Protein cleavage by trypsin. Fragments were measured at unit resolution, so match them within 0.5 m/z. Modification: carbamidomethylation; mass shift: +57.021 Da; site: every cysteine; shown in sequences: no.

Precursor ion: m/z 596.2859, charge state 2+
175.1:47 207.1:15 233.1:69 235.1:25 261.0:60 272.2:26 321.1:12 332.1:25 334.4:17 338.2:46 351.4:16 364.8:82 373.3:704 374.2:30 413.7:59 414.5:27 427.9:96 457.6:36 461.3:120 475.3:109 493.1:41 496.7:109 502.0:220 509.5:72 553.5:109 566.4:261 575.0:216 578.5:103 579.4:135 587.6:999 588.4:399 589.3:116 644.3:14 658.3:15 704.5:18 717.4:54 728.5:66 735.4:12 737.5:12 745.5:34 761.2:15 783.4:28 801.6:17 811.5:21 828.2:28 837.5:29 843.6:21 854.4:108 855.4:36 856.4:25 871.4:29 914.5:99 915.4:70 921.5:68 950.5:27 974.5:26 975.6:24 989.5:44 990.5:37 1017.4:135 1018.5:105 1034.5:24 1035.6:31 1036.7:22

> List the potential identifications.
[Delta:H(2)C(2)]-YAADRNHYR, probable, 85%; or anything else, outside chance, 15%

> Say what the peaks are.
ion	m/z
y(1)	175.1
a(2)	233.1
b(2)	261.0
b(3)	332.1
y(2)	338.2
y(5)²⁺	373.3
b(7)²⁺	427.9
y(3)	475.3
y(8)²⁺	502.0
precursor-H2O²⁺	587.6
y(4)	589.3
b(6)	717.4
y(5)	745.5
b(7)-NH3	837.5
b(7)	854.4
b(7) iso1	855.4
y(7)-NH3	914.5
y(7)-NH3 iso1	915.4
a(8)	989.5
b(8)	1017.4
b(8) iso1	1018.5

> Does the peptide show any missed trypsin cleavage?
1 found, after R5.

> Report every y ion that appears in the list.
y1, y2, y3, y4, y5 and y8.

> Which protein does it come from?
Y-box-binding protein 1 (YBX1, P67809), residues 138 to 146.

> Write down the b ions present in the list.
b2, b3, b6, b7 and b8.